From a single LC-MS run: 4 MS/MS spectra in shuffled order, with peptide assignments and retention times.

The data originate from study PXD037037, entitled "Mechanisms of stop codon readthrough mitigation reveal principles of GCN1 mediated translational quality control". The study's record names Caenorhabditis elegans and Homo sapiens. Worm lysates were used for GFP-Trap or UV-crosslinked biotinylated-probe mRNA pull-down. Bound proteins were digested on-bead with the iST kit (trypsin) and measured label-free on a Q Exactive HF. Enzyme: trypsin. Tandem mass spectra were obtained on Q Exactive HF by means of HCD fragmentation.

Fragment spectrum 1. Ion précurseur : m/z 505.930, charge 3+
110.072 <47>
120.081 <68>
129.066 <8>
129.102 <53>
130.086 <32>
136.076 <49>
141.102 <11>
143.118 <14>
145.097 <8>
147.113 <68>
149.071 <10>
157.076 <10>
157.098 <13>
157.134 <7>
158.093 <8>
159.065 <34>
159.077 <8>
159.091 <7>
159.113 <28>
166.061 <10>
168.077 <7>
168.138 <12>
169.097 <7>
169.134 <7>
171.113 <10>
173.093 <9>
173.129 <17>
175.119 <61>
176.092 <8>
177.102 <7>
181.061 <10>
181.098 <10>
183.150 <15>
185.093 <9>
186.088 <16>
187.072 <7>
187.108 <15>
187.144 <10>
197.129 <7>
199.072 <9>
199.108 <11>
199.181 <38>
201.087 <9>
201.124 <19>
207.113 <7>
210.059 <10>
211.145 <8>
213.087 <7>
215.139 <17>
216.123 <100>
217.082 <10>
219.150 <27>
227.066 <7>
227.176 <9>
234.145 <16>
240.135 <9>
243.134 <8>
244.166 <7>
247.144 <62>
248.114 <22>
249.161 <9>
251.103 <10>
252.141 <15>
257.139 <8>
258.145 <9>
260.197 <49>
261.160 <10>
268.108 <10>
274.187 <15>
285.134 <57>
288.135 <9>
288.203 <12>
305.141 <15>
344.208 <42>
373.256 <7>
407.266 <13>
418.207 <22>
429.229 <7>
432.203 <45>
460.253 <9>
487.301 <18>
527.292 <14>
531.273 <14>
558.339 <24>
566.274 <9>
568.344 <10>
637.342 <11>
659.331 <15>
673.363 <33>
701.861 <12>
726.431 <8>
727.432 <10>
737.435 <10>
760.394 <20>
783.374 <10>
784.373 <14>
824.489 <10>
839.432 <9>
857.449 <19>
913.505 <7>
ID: FHFVQPSDANVVR
ID confidence: very high, 99%
Annotated peaks:
H immonium 110.072
F immonium 120.081
y1-NH3+ 158.093
y1+ 175.119
a2+ 257.139
y2+ 274.187
b2+ 285.134
y3+ 373.256
y8++ 429.229
b3+ 432.203
y4+ 487.301
b4+ 531.273
y5+ 558.339
b5+ 659.331
y6+ 673.363
y7+ 760.394
y8-H2O+ 839.432
y8+ 857.449
tR = 89.4 min

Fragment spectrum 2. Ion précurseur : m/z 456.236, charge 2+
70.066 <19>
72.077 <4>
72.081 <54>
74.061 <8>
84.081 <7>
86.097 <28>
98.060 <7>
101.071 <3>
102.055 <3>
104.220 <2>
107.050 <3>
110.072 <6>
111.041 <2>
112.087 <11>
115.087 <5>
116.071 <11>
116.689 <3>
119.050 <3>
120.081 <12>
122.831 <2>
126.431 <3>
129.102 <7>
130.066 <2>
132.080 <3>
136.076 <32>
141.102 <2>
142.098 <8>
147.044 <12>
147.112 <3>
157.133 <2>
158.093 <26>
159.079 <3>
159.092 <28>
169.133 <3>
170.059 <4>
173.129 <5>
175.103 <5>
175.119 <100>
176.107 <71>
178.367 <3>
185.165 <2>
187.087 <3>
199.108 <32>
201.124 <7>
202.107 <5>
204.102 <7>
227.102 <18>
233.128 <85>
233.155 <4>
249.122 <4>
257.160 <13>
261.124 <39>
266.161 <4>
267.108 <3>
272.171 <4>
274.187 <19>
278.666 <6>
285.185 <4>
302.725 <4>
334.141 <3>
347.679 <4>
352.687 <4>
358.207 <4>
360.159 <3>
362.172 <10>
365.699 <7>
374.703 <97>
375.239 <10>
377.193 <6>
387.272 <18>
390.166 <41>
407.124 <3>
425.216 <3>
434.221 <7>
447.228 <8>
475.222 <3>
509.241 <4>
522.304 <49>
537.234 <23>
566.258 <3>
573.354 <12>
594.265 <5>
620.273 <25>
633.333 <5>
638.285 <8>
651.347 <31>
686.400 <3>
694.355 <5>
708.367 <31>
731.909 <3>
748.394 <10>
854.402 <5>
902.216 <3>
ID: YPQ[+0.9840]FISR
ID confidence: high, 95%
Annotated peaks:
P immonium 70.066
L/I immonium 86.097
R-NH3 immonium 112.087
F immonium 120.081
Y immonium 136.076
y1-NH3+ 158.093
internal IS-CO 173.129
y1+ 175.119
internal PQ[+0.9840]-CO 199.108
internal IS 201.124
internal PQ[+0.9840] 227.102
a2+ 233.128
b2+ 261.124
y3-NH3+ 358.207
a3+ 362.172
y6-H2O++ 365.699
y6++ 374.703
y3+ 375.239
b3+ 390.166
prec-H2O++ 447.228
a4+ 509.241
y4+ 522.304
b4+ 537.234
y5-H2O+ 633.333
y5+ 651.347
y6+ 748.394
tR = 92.5 min

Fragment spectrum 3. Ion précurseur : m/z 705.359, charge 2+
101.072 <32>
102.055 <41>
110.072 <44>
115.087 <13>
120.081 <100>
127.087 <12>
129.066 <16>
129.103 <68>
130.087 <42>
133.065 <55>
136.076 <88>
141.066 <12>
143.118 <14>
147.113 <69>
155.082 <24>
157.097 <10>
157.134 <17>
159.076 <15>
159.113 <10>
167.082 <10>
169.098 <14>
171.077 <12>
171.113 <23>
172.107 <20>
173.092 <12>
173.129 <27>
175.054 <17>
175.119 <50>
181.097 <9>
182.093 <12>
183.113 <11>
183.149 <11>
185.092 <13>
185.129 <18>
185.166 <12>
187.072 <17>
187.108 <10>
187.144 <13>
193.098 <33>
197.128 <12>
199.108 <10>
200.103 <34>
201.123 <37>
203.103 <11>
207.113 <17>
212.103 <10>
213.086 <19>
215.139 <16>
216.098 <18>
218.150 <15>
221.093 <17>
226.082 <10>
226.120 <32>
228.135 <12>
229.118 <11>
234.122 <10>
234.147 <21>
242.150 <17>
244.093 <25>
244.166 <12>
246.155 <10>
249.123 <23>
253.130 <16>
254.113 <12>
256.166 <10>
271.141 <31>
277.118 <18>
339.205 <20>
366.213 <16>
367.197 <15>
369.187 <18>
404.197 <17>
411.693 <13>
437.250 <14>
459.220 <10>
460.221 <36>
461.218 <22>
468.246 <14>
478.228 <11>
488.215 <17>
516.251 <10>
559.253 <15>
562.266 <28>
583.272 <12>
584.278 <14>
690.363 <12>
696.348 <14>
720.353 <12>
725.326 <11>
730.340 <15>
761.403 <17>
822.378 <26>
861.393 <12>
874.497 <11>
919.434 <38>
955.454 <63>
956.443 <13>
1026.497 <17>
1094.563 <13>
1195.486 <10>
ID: QAALAPQFDAYSK
ID confidence: very high, 99%
Annotated peaks:
a1+ 101.072
F immonium 120.081
y1-H2O+ 129.103
y1-NH3+ 130.087
Y immonium 136.076
y1+ 147.113
a2+ 172.107
b2-H2O+ 182.093
b2+ 200.103
y2+ 234.147
b3-H2O+ 253.130
b3-NH3+ 254.113
internal AAL 256.166
b3+ 271.141
b4-H2O+ 366.213
b4-NH3+ 367.197
b5-H2O+ 437.250
y4+ 468.246
y8++ 478.228
internal PQFD 488.215
internal PQFDA 559.253
y5+ 583.272
prec-H2O++ 696.348
y6+ 730.340
y8+ 955.454
y9+ 1026.497
tR = 91.1 min

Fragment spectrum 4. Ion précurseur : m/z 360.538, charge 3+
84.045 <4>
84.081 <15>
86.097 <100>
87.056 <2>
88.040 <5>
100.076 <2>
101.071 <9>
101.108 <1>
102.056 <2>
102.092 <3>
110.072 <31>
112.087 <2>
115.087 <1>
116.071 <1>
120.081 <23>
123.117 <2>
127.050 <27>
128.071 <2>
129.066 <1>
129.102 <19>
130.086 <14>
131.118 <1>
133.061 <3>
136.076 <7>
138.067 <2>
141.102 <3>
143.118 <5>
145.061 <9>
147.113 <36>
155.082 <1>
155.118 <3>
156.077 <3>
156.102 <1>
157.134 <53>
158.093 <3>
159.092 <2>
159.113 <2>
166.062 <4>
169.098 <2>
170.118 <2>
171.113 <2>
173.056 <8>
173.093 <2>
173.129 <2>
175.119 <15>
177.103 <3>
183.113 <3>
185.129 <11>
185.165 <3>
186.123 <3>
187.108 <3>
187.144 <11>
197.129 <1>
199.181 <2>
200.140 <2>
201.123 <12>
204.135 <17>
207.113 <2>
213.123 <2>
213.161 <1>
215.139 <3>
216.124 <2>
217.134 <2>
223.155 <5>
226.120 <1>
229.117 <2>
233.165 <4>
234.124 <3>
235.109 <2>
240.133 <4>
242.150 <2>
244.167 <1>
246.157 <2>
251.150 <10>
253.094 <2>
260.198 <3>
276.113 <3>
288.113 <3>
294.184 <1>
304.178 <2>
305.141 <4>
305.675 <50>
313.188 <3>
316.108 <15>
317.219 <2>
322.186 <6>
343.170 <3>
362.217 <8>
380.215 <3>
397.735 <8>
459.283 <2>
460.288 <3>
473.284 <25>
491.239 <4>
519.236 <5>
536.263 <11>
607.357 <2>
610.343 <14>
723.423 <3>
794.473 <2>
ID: GDIALHLNAR
ID confidence: very high, 99%
Annotated peaks:
L/I immonium 86.097
N immonium 87.056
D immonium 88.040
H immonium 110.072
R-NH3 immonium 112.087
a2+ 145.061
y1-NH3+ 158.093
b2+ 173.056
y1+ 175.119
y2+ 246.157
y5++ 305.675
internal ALH 322.186
y3-NH3+ 343.170
y6++ 362.217
y7++ 397.735
y4+ 473.284
y5+ 610.343
y6+ 723.423
tR = 63.5 min